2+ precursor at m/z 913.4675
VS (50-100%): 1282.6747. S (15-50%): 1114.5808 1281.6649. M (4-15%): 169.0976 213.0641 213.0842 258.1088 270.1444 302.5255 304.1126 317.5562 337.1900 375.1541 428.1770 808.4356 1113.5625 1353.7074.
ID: VSTDAAPAPAHTFSQGIR
Assignment confidence: 0.60
Precursor neutral mass: 1824.920 Da
Assignments: [(169.0976, "b2-H2O"), (258.1088, "DAA internal"), (270.1444, "b3-H2O"), (304.1126, "STD internal"), (337.1900, "APAP internal"), (375.1541, "STDA internal"), (808.4356, "y7"), (1113.5625, "y10"), (1281.6649, "y12")]

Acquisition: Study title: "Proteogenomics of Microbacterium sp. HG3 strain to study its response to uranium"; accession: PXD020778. The biological material was derived from Microbacterium sp. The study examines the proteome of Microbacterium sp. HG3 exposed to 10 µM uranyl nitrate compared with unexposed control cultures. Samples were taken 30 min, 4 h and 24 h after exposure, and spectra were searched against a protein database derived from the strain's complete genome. Proteins were subjected to digestion with trypsin. Instrument: Q Exactive HF.